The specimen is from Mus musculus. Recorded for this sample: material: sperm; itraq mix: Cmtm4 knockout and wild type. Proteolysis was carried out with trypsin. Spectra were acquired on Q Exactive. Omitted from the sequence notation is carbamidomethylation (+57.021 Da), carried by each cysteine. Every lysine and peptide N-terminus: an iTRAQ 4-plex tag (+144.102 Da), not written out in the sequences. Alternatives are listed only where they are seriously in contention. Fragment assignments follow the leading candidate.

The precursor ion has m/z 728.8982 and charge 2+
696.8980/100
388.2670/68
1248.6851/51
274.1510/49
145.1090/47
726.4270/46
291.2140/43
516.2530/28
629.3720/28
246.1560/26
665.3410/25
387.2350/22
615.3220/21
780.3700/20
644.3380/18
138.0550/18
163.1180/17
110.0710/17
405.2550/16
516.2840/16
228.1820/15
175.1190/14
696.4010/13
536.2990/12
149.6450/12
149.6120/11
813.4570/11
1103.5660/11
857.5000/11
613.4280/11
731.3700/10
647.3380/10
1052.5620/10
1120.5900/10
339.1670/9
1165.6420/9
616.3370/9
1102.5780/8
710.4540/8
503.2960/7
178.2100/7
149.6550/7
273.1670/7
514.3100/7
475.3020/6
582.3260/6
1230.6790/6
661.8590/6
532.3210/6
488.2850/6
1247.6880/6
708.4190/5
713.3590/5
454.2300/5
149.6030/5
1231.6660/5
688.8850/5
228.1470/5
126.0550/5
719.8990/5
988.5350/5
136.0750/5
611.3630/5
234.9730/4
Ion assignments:
mz,ion
291.2140,y1 +K
388.2670,y2 +P
475.3020,y3 +S
532.3210,y4 +G
629.3720,y5 +P
726.4270,y6 +P
813.4570,y7 +S
274.1510,b1 +E
387.2350,b2 +I
516.2840,b3 +E
644.3380,b4 +Q
731.3700,b5 +S
514.3100,y4-H2O
611.3630,y5-H2O
708.4190,y6-H2O
1052.5620,y9-H2O
1165.6420,y10-H2O
713.3590,b5-H2O
246.1560,a1
488.2850,a3
616.3370,a4
719.8990,parent-H2O²⁺
339.1670,internal SPPG
145.1090,intact tag
Match: EIEQSPPGSPK [secure]
Molecular formula: C58[13C]6H105N15[15N]2O21; Calculated mass: 1455.7813 Da; Bond coverage: 10 of 10; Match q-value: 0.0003; Source protein: Calcium-binding tyrosine phosphorylation-regulated protein (Cabyr, Q9D424); Protein positions: 320-330; Precursor neutral mass: 1455.782 Da; Order taken from the database: none